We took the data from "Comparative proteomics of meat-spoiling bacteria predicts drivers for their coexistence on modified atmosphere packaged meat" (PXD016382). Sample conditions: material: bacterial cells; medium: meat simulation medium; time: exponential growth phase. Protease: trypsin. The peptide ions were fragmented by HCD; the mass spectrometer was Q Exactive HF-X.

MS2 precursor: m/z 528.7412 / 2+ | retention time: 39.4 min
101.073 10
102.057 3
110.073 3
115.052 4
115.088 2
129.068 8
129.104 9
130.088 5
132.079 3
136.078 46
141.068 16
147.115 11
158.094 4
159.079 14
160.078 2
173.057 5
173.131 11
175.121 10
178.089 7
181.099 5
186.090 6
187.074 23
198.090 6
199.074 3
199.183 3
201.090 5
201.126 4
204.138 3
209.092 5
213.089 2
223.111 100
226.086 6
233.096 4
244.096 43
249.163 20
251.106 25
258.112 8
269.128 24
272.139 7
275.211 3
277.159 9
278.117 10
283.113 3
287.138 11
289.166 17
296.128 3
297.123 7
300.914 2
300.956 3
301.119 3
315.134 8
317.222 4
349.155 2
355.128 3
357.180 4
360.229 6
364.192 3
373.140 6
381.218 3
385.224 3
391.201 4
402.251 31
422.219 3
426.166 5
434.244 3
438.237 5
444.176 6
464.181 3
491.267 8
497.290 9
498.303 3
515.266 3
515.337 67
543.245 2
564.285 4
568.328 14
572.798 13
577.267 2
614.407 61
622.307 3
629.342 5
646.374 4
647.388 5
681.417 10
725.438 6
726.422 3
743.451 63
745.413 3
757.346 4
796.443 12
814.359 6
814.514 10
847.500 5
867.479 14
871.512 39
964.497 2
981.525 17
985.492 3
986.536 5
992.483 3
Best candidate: GGQGGMMSFGK
Match confidence: 0.90
Matched intensity: 6%
Peaks accounted for:
147.115  y1
204.138  y2
438.237  y4
757.346  y7
814.359  y8
115.052  b2
129.104  y1-H2O
130.088  y1-NH3
226.086  b3-NH3
101.073  imm. Q